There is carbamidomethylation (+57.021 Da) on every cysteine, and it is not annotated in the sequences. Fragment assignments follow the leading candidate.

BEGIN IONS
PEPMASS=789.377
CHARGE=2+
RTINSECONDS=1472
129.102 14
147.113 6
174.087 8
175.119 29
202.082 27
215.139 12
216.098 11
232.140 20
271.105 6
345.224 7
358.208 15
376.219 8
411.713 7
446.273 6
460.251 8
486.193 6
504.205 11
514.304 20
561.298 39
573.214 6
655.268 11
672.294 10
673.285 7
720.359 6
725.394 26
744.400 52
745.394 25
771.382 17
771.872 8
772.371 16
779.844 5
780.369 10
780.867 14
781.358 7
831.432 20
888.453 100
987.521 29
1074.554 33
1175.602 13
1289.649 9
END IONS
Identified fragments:
888.453: y9
744.400: y7
1074.554: y11
987.521: y10
175.119: y1
202.082: b2
831.432: y8
232.140: y2
780.867: precursor-NH3^2+
1175.602: y12
215.139: TI internal
216.098: NT internal
504.205: b5
672.294: b7-H2O
780.369: precursor-H2O^2+
1289.649: y13
174.087: a2
345.224: y3
673.285: b7-NH3
486.193: b5-H2O
446.273: y4
271.105: b3-H2O
Peptide call: NSSNTSVGSPSNTIGR
Chance of being right: 99%
Molecular formula: C61H104N22O27
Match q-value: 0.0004
Protein: CLIP-associating protein 1 (CLASP1, Q7Z460)
Residues: 1083-1098
Neutral mass: 1576.739 Da
Order taken from the database: N1-S2, P10-N12

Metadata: Organism of origin: Homo sapiens. Sample conditions: strain: HEK293T; material: TRIM72-bound microvesicle fraction (size exclusion chromatography); genotype: overexpression of 2xStrep-tagged human TRIM72; time: 48 h after transfection; extract: streptactin affinity purification and size exclusion fraction, FASP digest. Protease used: trypsin. Setup: Q Exactive, HCD.